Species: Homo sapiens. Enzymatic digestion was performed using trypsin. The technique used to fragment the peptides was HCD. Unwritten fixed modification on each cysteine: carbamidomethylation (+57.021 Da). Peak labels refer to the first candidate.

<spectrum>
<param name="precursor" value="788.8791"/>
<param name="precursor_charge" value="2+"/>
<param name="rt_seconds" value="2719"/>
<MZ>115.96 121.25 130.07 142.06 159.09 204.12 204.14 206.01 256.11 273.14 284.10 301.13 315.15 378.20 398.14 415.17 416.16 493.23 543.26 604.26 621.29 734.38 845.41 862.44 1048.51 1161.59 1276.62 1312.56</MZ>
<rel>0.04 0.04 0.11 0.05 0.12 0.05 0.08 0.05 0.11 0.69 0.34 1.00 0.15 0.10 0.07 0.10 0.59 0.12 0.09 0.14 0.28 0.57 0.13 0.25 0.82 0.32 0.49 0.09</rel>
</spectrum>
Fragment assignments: {"204.14": "y2 +GK", "378.20": "y4 +SS", "493.23": "y5 +D", "621.29": "y6 +Q", "734.38": "y7 +I", "862.44": "y8 +Q", "1048.51": "y9 +W", "1161.59": "y10 +I", "1276.62": "y11 +N(deam)", "301.13": "b2 +NW", "416.16": "b3 +N(deam)", "604.26": "y6-NH3", "845.41": "y8-NH3", "284.10": "b2-NH3", "398.14": "b3-H2O", "273.14": "a2", "315.15": "internal WQ", "543.26": "internal N(deam)IWQ", "159.09": "imm(W)"}
ID: NWN(deam)IWQIQDSSGK
Confidence: 0.99
PTMs: deamidation on N3
Bonds covered: 9 of 12
Taxon: Homo sapiens
Measured neutral mass: 1575.744 Da